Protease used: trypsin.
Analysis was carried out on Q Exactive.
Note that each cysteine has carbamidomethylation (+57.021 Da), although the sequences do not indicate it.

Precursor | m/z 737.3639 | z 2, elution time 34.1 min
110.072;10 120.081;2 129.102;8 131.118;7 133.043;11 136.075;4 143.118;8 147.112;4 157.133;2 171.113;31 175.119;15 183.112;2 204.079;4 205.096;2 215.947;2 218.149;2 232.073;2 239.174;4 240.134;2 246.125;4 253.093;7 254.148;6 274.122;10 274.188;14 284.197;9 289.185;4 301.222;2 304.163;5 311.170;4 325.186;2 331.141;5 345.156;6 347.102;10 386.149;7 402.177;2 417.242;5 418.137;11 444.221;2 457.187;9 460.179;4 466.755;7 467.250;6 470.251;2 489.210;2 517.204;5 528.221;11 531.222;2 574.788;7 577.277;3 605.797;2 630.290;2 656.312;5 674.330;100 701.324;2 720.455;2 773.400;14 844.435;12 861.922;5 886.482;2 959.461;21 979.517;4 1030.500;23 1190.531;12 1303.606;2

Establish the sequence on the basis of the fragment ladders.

The 2+ precursor at m/z 737.3639 corresponds to a neutral mass of 1472.713 Da.

The y ions, taken from the C-terminus, build up from water plus a proton (19.018):
y1 147.112: +128.094 = K
y2 218.149: +71.037 = A
y3 289.185: +71.036 = A
y? 417.242: +128.057 = a gap that fits Q, or A + G (order open)
y? 577.277: +160.035 = C(+57.02)
y? 674.330: +97.053 = P
y? 773.400: +99.070 = V
y? 844.435: +71.035 = A
y? 959.461: +115.026 = D
y? 1030.500: +71.039 = A
y? 1190.531: +160.031 = C(+57.02)
y? 1303.606: +113.075 = L/I
How far from the last y ion to MH+? 170.11 = a gap that fits A + V, or G + L/I (order open)

b fragments, read from the N-terminus, starting with one proton (1.007):
b2 171.113: +170.106 = a gap that fits A + V, or G + L/I (order open)
b3 284.197: +113.084 = L/I
b4 444.221: +160.024 = C(+57.02)
b? 630.290: +186.069 = a gap that fits W, or A + D, or E + G (order open)
b? 701.324: +71.034 = A

That gives [gap 170.106]LCADAVPC[gap 128.057]AAK; these steps do not settle the rest. Mass does not tell L from I, so L stands for either.

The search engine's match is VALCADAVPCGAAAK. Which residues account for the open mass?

Gap 170.106 -> VA (170.106)
Gap 128.057 -> GA (128.059)
The peptide's calculated mass is 1472.712 Da.

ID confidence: confident
Explained peaks:
| m/z | ion |
|---|---|
| 129.10 | y1-H2O |
| 133.04 | Imm-C(cam) |
| 143.12 | a2 |
| 147.11 | y1 |
| 171.11 | b2 |
| 204.08 | internal CA-CO |
| 218.15 | y2 |
| 232.07 | internal CA |
| 246.13 | internal LC-CO |
| 274.12 | internal LC |
| 284.20 | b3 |
| 289.19 | y3 |
| 345.16 | internal ALC |
| 347.10 | internal CAD |
| 386.15 | internal PCGA |
| 417.24 | y5 |
| 418.14 | internal CADA |
| 444.22 | b4 |
| 457.19 | internal PCGAA |
| 528.22 | internal PCGAAA |
| 577.28 | y6 |
| 630.29 | b6 |
| 674.33 | y7 |
| 701.32 | b7 |
| 773.40 | y8 |
| 844.44 | y9 |
| 959.46 | y10 |
| 1030.50 | y11 |
| 1190.53 | y12 |
| 1303.61 | y13 |